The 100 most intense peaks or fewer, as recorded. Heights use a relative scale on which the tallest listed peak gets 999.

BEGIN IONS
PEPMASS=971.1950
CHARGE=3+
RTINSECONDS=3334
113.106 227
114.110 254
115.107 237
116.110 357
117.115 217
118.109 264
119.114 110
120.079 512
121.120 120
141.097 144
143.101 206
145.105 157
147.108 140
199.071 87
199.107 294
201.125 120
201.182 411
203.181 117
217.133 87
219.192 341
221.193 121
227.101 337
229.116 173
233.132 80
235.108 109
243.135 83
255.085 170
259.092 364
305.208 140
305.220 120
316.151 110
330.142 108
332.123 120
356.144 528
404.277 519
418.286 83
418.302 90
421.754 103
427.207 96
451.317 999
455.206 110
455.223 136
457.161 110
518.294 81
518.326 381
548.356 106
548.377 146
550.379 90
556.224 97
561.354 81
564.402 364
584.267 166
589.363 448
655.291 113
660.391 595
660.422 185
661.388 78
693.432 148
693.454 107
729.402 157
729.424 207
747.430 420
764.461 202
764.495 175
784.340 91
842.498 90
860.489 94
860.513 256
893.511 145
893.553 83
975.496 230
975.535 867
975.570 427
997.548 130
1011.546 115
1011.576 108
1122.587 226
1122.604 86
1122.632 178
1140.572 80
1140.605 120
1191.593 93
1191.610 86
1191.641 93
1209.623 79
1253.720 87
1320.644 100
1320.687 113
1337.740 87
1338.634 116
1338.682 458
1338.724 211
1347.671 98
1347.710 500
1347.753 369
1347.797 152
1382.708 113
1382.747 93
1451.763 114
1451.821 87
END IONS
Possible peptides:
1. (+304.21)-VNAASLDFSEILPEEVEAELK(+304.21) [almost certain]
PTMs: an iTRAQ 8-plex tag on the N-terminus and an iTRAQ 8-plex tag on K21; Precursor mass error: -1.9 ppm; Explained intensity: 58%; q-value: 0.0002; Neutral mass: 2910.563 Da
Assignments: 451.317 = y1 | 975.535 = b7 | 660.391 = b4 | 356.144 = PEE internal | 404.277 = b1 | 1347.710 = y9 | 1338.682 = b10 | 589.363 = b3 | 975.570 = y6-NH3 | 747.430 = b5 | 518.326 = b2 | 259.092 = EE internal | 564.402 = y2 | 116.110 = reporter | 227.101 = PE internal | 199.107 = PE-CO internal | 118.109 = reporter | 860.513 = b6 | 114.110 = reporter | 115.107 = reporter | 113.106 = reporter | 117.115 = reporter | 729.424 = b5-H2O | 764.495 = y4 | 229.116 = LD internal | 893.511 = y5 | 121.120 = reporter | 201.125 = SL internal | 1451.763 = b11 | 655.291 = PEEVEA internal | 1320.687 = b10-H2O | 119.114 = reporter | 316.151 = SLD internal | 235.108 = FS internal | 693.454 = y3 | 1191.641 = b9-H2O | 842.498 = b6-H2O | 1122.604 = b8 | 243.135 = EI internal | 561.354 = a3 | 1209.623 = b9 | 661.388 = b4 M+1

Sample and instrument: This sample is of Arachis hypogaea origin. Experimental condition: run type: fraction series; material: shell; extract: high-pH reversed-phase peptide fraction; itraq channels: mixed treatment conditions. Proteins were proteolysed with trypsin. The experiment used TripleTOF 5600 as its mass spectrometer.